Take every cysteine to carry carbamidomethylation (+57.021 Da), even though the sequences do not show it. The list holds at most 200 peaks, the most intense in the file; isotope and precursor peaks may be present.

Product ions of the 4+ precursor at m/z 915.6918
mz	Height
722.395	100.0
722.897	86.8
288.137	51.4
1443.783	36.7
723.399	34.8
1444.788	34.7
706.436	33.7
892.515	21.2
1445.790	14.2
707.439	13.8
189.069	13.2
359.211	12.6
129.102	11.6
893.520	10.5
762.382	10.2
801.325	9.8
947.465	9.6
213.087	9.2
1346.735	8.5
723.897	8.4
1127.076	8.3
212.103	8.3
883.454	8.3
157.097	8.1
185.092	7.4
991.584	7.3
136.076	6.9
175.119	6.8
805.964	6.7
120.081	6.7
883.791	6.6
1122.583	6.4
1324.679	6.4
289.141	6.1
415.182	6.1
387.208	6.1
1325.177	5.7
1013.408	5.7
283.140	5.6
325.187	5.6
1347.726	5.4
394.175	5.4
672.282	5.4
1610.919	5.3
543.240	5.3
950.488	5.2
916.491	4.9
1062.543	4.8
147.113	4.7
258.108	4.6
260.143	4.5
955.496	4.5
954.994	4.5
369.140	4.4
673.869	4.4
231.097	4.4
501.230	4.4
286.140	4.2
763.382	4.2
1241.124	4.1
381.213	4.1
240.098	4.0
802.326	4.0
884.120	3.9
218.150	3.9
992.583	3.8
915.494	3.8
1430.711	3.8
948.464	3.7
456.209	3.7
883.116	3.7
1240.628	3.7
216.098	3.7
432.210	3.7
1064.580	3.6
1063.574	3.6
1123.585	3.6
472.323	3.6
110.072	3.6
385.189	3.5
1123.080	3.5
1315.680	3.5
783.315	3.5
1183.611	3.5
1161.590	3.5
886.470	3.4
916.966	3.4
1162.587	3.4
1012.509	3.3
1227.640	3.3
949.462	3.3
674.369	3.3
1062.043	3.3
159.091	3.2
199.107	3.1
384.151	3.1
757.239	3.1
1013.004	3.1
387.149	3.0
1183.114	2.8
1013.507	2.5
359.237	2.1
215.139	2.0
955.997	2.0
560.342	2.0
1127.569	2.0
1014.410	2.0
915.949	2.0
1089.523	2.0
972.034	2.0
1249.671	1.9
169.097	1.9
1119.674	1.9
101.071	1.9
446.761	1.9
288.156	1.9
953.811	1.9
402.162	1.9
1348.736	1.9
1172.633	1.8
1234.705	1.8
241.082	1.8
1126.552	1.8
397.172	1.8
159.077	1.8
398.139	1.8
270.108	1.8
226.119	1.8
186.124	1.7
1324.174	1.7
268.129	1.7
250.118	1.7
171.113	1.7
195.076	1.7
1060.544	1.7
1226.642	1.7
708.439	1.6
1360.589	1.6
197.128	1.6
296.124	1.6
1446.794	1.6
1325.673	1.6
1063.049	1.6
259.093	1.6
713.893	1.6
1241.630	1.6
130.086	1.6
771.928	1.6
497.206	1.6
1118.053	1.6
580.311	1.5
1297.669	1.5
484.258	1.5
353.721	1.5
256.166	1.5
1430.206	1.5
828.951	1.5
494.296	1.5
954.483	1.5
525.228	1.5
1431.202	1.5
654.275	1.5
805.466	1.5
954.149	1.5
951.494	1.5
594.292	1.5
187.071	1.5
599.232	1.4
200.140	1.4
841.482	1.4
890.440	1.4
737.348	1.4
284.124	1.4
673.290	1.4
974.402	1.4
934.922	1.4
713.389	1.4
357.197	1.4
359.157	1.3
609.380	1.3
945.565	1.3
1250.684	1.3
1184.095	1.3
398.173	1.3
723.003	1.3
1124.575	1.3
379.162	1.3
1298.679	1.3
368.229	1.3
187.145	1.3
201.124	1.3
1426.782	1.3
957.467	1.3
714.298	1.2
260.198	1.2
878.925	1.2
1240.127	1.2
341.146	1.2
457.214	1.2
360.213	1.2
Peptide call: SPTEQEEPDPANLEVDHDFFQDKVWPHLALR
Chance of being right: 99%
Also possible: none close
Backbone bonds with an ion: 23 of 30
Source protein: FAD-dependent oxidoreductase domain-containing protein 1 (FOXRED1, Q96CU9)
Protein positions: 364-394
Taxon: Homo sapiens
Observed mass: 3658.738 Da
Residues whose order the peaks leave open: S1-P2, P8-D9, P10-A11, L13-E14, F19-Q21, A29-L30
Marked peaks:
- imm Q, 101.071
- imm H, 110.072
- imm F, 120.081
- a2, 157.097
- imm W, 159.091
- y1, 175.119
- b2, 185.092
- b3-H2O, 268.129
- internal-PAN, 283.140
- internal-DPA, 284.124
- b3, 286.140
- internal-TEQ-H2O, 341.146
- y6²⁺, 353.721
- internal-TEQ, 359.157
- y3, 359.237
- internal-EQE-H2O, 369.140
- internal-EQE, 387.149
- b4-H2O, 397.172
- b4, 415.182
- y7²⁺, 446.761
- internal-PTEQ, 456.209
- internal-PTEQ M+1, 457.214
- y4, 472.323
- b5-H2O, 525.228
- b5, 543.240
- y9²⁺, 560.342
- y5, 609.380
- b6-H2O, 654.275
- b6, 672.282
- b6 M+1, 673.290
- y6, 706.436
- y6 M+1, 707.439
- y6 M+2, 708.439
- internal-PTEQEE, 714.298
- b7-H2O, 783.315
- b7, 801.325
- b7 M+1, 802.326
- y13²⁺, 828.951
- y22³⁺, 883.116
- y22³⁺ M+1, 883.454
- y22³⁺ M+2, 883.791
- y22³⁺ M+3, 884.120
- y14²⁺, 886.470
- y7, 892.515
- y7 M+1, 893.520
- y24³⁺, 953.811
- y24³⁺ M+1, 954.149
- y24³⁺ M+2, 954.483
- y15²⁺, 954.994
- y15²⁺ M+1, 955.496
- y15²⁺ M+2, 955.997
- y8, 991.584
- y8 M+1, 992.583
- y16²⁺, 1012.509
- y16²⁺ M+1, 1013.004
- b9, 1013.408
- y16²⁺ M+2, 1013.507
- b9 M+1, 1014.410
- y17²⁺, 1062.043
- y17²⁺ M+1, 1062.543
- y17²⁺ M+2, 1063.049
- y18-NH3²⁺, 1118.053
- y9, 1119.674
- y19²⁺, 1183.114
- y19²⁺ M+1, 1183.611
- y10, 1234.705
- y20²⁺, 1240.127
- y22²⁺, 1324.174
- y24²⁺, 1430.206
- y24²⁺ M+1, 1430.711
- y24²⁺ M+2, 1431.202

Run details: Sample conditions: material: SDS-PAGE gel band of immunoprecipitate; treatment: immunoprecipitation with monoclonal antibody; extract: antibody pull-down, in-gel digest. The digest was prepared with trypsin. The fragments were produced by HCD.